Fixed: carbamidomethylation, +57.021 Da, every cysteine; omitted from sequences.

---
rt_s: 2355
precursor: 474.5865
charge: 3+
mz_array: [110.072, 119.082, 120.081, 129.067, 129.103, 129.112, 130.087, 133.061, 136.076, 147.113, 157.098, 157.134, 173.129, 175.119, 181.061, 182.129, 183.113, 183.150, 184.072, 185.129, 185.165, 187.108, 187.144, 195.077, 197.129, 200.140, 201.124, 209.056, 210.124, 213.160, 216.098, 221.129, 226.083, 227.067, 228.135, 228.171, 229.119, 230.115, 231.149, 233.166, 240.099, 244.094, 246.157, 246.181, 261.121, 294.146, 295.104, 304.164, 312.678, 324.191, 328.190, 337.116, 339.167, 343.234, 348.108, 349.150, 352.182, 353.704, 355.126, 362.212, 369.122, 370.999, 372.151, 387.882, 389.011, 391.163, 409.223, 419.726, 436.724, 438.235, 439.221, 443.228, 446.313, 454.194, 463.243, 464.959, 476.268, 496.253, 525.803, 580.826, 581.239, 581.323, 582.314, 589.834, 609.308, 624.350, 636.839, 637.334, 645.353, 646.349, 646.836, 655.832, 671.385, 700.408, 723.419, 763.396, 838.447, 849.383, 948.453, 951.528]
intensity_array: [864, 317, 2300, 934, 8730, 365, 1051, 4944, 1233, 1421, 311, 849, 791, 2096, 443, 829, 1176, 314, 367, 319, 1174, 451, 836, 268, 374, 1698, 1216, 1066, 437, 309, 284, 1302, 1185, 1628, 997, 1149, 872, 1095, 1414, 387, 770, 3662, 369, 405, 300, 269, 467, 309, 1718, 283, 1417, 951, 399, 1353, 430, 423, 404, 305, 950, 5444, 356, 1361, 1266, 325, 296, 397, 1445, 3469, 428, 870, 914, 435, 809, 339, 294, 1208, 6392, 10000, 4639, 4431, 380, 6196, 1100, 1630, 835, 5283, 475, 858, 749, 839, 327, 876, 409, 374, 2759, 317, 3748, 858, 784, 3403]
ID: DQQVLDVKSYAR (99%)
Modified residues: none; Error: +4.7 ppm; Organism: Homo sapiens; Neutral mass: 1420.738 Da
Fragment ions: 496.253 [y4], 476.268 [y8^2+], 581.323 [y10-NH3^2+], 362.212 [y6^2+], 624.350 [y5], 525.803 [y9^2+], 580.826 [y10-H2O^2+], 838.447 [y7], 244.094 [b2], 419.726 [y7^2+], 951.528 [y8], 723.419 [y6], 175.119 [y1], 312.678 [y5^2+], 200.140 [int(QV-CO)], 589.834 [y10^2+], 227.067 [b2-NH3], 409.223 [y3], 328.190 [int(VLD)], 372.151 [b3], 136.076 [Y immonium], 201.124 [int(LD-CO)], 226.083 [b2-H2O], 185.165 [int(VL-CO)], 228.171 [int(VK)], 228.135 [int(QV)], 355.126 [b3-NH3], 229.119 [int(LD)], 645.353 [y11-NH3^2+], 246.157 [y2], 454.194 [b4-NH3], 213.160 [int(VL)], 304.164 [y5-NH3^2+], 216.098 [a2]

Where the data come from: Biological source: Homo sapiens. The digesting enzyme was trypsin. Spectra were acquired by HCD fragmentation.